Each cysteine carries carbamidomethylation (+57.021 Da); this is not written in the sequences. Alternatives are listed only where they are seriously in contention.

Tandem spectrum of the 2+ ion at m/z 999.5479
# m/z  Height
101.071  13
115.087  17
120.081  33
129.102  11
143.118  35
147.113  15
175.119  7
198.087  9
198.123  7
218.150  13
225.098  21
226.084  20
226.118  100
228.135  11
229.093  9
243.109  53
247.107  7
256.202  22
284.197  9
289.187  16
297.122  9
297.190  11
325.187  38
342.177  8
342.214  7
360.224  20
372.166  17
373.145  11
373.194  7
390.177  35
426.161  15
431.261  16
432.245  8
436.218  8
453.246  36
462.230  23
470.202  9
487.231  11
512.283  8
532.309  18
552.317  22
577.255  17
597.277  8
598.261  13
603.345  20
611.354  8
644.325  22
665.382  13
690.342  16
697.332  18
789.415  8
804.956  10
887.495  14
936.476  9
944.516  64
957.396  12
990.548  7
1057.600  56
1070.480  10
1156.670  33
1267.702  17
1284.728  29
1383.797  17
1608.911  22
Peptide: QNFPQVQVIGGNIATAAAAK (prob. 90%)
Modifications: none | Chemical formula: C88H144N26O27 | Calculated mass: 1997.0694 Da | Share of listed intensity explained: 73% | Bonds covered: 16 of 19 | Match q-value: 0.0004 | Stretches of unproven order: Q1-N2, G11-I13
Peak identities: 147.113 -> y1 | 218.150 -> y2 | 289.187 -> y3 | 360.224 -> y4 | 431.261 -> y5 | 532.309 -> y6 | 603.345 -> y7 | 887.495 -> y10 | 944.516 -> y11 | 1057.600 -> y12 | 1156.670 -> y13 | 1284.728 -> y14 | 1383.797 -> y15 | 1608.911 -> y17 | 804.956 -> y17++ | 243.109 -> b2 | 390.177 -> b3 | 487.231 -> b4 | 129.102 -> y1-H2O | 342.214 -> y4-H2O | 1267.702 -> y14-NH3 | 225.098 -> b2-H2O | 226.084 -> b2-NH3 | 372.166 -> b3-H2O | 470.202 -> b4-NH3 | 597.277 -> b5-H2O | 598.261 -> b5-NH3 | 697.332 -> b6-NH3 | 101.071 -> a1 | 198.123 -> int PQ-CO | 226.118 -> int PQ | 228.135 -> int QV | 229.093 -> int GGN | 325.187 -> int PQV | 342.177 -> int IGGN | 453.246 -> int PQVQ | 552.317 -> int PQVQV | 120.081 -> immonium F

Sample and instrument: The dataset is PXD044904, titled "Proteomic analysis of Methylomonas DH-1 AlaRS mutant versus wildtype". The origin of the sample is Methylomonas sp. Protein digestion was performed with trypsin. Spectra were acquired by HCD fragmentation; the instrument was Q Exactive Plus.